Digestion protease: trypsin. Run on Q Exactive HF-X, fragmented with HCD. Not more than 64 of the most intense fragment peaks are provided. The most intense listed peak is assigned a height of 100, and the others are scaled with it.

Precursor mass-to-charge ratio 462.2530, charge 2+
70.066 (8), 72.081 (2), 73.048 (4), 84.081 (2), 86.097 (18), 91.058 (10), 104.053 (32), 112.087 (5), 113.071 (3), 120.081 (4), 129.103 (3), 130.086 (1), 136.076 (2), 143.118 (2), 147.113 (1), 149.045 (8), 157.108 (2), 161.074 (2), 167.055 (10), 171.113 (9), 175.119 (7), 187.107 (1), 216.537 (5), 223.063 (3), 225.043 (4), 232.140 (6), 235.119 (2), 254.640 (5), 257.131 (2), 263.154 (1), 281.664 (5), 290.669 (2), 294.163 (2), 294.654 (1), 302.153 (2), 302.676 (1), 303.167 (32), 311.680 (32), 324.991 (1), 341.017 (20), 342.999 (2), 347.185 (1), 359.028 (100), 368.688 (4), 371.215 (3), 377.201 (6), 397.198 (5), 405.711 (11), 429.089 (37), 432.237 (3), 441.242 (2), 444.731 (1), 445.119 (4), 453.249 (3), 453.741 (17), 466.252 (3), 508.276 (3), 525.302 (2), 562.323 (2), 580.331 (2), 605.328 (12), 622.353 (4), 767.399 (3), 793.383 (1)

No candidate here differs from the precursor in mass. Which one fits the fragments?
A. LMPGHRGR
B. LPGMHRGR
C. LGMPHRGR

C fits best. b and y ions that find a matching peak: 5 for A, 5 for B and 10 for C.

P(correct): 90%
Also possible: IGMPHRGR (5%)
Ion assignments (best match): y5-NH3++ 303.167, Imm-M 104.053, y5++ 311.680, Imm-L/I 86.097, prec-NH3++ 453.741, y5-NH3 605.328, y7++ 405.711, b2 171.113, Imm-P 70.066, y1 175.119, y6++ 377.201, y2 232.140, y7-NH3++ 397.198, y4-NH3++ 254.640, Imm-R-NH3 112.087, y5 622.353, y6-NH3++ 368.688, y4-NH3 508.276, prec-H2O++ 453.249, y3-NH3 371.215, y1-H2O 157.108, b3 302.153, a2 143.118, int. PH 235.119, y4 525.302, y4++ 263.154, y7-NH3 793.383